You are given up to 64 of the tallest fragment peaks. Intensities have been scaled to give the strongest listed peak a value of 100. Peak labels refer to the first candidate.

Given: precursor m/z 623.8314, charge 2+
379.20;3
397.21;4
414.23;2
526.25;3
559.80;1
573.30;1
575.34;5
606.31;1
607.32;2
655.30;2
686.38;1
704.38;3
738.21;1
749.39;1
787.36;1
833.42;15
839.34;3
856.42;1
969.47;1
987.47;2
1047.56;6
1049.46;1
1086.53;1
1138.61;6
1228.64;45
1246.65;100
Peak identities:
ion	m/z
p	1246.65
y7	833.42
y8	1047.56
y5	575.34
b3-NH3	397.21
y6	704.38
b4-NH3	526.25
b3	414.23
b8	987.47
y9++	559.80
Possible sequences:
* QAK[hydroxyisobutyryl]EEDSIIK: fairly high
Chemical formula: C53H91N13O21; Precursor mass error: +2.4 ppm; Share of listed intensity explained: 66%; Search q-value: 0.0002; Neutral mass: 1245.648 Da; Residues the ladder does not order: D6-I8, I9-K10

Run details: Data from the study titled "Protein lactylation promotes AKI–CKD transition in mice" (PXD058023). The sample comes from Mus musculus. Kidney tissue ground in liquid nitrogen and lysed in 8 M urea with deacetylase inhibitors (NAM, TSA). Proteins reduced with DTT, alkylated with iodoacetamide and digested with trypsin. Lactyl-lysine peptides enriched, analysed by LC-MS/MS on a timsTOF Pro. Conditions of this sample: material: kidney. The proteins had been digested by trypsin. Instrument | timsTOF Pro. The peak lists were processed by MaxQuant, which moves fragments of known charge to their 1+ m/z.